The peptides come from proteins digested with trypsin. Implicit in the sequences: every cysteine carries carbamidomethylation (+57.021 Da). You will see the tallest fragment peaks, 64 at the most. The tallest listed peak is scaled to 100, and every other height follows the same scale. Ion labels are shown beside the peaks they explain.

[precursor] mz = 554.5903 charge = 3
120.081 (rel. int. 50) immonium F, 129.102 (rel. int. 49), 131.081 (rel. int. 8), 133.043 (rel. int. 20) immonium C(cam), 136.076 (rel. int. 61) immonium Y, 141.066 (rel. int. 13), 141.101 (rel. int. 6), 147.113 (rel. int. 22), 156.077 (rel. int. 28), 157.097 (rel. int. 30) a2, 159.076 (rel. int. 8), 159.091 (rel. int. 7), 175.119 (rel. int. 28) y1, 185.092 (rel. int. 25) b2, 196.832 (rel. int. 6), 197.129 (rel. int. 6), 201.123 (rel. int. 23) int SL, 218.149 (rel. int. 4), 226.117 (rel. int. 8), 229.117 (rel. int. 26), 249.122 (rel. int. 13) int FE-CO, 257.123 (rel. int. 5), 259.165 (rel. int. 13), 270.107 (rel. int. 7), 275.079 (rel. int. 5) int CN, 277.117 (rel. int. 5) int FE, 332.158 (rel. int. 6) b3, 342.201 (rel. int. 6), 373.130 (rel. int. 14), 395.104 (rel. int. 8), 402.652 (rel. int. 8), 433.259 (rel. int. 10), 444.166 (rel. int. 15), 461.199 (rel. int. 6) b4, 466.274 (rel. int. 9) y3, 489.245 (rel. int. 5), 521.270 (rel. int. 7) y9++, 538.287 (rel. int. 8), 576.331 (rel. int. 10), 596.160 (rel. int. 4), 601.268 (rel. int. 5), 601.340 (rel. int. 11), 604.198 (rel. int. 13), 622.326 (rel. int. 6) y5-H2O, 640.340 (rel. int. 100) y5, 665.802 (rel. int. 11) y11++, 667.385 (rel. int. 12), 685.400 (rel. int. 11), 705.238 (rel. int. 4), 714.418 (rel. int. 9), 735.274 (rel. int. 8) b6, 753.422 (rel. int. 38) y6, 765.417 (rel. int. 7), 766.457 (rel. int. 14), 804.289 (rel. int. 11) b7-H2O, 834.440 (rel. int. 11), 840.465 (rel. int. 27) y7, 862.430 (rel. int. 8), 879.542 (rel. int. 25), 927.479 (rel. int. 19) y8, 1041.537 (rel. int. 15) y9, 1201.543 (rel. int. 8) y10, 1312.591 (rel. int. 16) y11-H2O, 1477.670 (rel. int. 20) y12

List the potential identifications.
SPFECNSSLSSYKR, 0.99

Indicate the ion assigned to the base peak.
mz=640.340; ion=y5; description=the last 5 residues (SSYKR), charge 1+